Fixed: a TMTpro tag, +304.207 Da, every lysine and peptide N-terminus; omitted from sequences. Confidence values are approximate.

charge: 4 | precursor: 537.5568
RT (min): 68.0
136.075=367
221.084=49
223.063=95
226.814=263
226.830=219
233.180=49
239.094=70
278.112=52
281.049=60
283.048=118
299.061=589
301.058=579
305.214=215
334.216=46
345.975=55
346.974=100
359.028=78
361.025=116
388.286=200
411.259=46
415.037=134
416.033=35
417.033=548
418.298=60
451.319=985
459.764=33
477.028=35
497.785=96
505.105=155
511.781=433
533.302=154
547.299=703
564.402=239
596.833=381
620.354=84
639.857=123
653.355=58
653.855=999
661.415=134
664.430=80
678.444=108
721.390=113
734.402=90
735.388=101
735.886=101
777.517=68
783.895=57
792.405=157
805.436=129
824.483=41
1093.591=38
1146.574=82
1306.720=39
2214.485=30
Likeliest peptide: LGDRFEAVNYNLK
Estimated probability: 99%
Molecular formula: C85[13C]14H157N21[15N]4O27
Monoisotopic mass: 2146.2032 Da
Precursor error: -2.4 ppm
Explained intensity: 53%
Backbone bonds with an ion: 8 of 12
Protein: DUF1585 domain-containing protein (Bd2532, Q6MK78)
Measured neutral mass: 2146.198 Da
Stretches of unproven order: G2-E6
Assignments:
136.075=367 immonium Y
221.084=49 ?
223.063=95 ?
226.814=263 ?
226.830=219 ?
233.180=49 ?
239.094=70 ?
278.112=52 internal-NY
281.049=60 ?
283.048=118 ?
299.061=589 ?
301.058=579 ?
305.214=215 whole tag
334.216=46 ?
345.975=55 ?
346.974=100 ?
359.028=78 ?
361.025=116 ?
388.286=200 ?
411.259=46 ?
415.037=134 ?
416.033=35 ?
417.033=548 ?
418.298=60 b1
451.319=985 y1
459.764=33 ?
477.028=35 ?
497.785=96 ?
505.105=155 ?
511.781=433 b6(2+)
533.302=154 precursor-NH3(4+)
547.299=703 b7(2+)
564.402=239 y2
596.833=381 b8(2+)
620.354=84 ?
639.857=123 ?
653.355=58 ?
653.855=999 b9(2+)
661.415=134 y3-NH3
664.430=80 ?
678.444=108 y3
721.390=113 ?
734.402=90 ?
735.388=101 b10(2+)
735.886=101 b10(2+) isotope
777.517=68 ?
783.895=57 b11-NH3(2+)
792.405=157 b11(2+)
805.436=129 ?
824.483=41 y4-NH3
1093.591=38 b7
1146.574=82 ?
1306.720=39 ?
2214.485=30 ?

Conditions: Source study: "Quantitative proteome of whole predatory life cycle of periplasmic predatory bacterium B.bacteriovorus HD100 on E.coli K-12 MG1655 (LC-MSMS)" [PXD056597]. The sample comes from Bdellovibrio bacteriovorus HD100. The enzyme used for digestion was trypsin. Mass spectrometer used: Orbitrap Fusion Lumos.